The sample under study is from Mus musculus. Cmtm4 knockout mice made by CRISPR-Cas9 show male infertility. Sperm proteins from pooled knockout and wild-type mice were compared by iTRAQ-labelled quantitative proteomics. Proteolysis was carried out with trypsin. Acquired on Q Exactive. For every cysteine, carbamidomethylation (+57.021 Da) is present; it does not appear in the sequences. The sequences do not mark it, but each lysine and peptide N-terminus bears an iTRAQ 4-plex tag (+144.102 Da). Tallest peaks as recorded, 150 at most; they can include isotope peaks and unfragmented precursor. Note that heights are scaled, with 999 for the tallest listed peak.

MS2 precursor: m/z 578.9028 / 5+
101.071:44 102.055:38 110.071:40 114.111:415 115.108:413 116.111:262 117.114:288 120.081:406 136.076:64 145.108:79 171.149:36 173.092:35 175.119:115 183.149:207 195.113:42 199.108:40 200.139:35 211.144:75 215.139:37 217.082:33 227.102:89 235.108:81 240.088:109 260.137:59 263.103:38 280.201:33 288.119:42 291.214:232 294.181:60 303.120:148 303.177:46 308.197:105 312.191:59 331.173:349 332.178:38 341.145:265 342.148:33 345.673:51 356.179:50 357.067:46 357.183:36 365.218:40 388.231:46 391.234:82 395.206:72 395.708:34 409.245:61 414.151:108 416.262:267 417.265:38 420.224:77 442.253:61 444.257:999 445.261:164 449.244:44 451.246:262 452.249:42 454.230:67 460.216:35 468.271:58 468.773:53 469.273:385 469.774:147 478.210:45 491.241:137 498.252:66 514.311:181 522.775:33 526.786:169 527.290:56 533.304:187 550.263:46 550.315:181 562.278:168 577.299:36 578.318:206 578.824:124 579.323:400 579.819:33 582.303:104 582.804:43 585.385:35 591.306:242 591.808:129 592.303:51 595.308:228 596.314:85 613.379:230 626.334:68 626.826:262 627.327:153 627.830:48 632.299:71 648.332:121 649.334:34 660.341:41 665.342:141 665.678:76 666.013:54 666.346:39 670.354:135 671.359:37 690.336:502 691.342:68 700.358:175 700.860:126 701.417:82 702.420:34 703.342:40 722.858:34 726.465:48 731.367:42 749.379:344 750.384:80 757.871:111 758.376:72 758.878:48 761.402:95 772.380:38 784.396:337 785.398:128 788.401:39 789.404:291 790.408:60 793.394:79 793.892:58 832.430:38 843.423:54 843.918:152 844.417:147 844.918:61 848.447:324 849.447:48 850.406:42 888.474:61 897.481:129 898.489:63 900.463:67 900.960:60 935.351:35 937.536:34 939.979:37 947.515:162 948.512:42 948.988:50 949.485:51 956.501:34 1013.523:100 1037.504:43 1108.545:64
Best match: DAIPENLPPLTADFAEDKDVCK, confident
Chemical formula: C119[13C]9H204N29[15N]3O41S
Precursor error: -0.7 ppm
Explained intensity: 62%
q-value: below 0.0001
Species: Bos taurus
Observed mass: 2889.478 Da
Order not shown by the fragments: P4-E5
Fragment annotation:
444.257,b3
114.111,reporter
115.108,reporter
120.081,Imm-F
469.273,y5++
331.173,b2
784.396,b6
117.114,reporter
416.262,a3
341.145,internal PEN
116.111,reporter
626.826,y8++
451.246,y2
591.306,y7++
291.214,y1
595.308,internal PPLTAD
183.149,internal IP-CO
550.315,y3
700.358,y9++
526.786,y6++
445.261,b3 M+1
627.327,y8++ M+1
843.918,y12++
469.774,y5++ M+1
844.417,y12++ M+1
665.342,y4
670.354,b5
591.808,y7++ M+1
897.481,b7
785.398,b6 M+1
700.860,y9++ M+1
648.332,internal PENLPP
757.871,y10++
308.197,internal LPP
582.303,y7-H2O++
227.102,internal PE
596.314,internal PPLTAD M+1
235.108,internal DF-CO
145.108,intact tag
793.394,y11++
211.144,internal IP
758.376,y10++ M+1
632.299,internal EDKD
454.230,internal IPEN
900.463,y13++
898.489,b7 M+1
409.245,internal PPLT
844.918,y12++ M+2
294.181,internal PLT-H2O
900.960,y13++ M+1
260.137,b1
312.191,internal PLT
793.892,y11++ M+1
527.290,y6++ M+1
949.485,y14++ M+1
948.988,y14++
627.830,y8++ M+2
758.878,y10++ M+2
388.231,internal DK
303.177,a2
582.804,y7-H2O++ M+1
452.249,y2 M+1
288.119,internal TAD
195.113,internal PP
199.108,internal PE-CO
666.346,y4 M+1
263.103,internal DF
417.265,a3 M+1
102.055,Imm-E
332.178,b2 M+1
939.979,y14-H2O++
671.359,b5 M+1
215.139,internal LT
173.092,internal TA
649.334,internal PENLPP M+1
937.536,y5
342.148,internal PEN M+1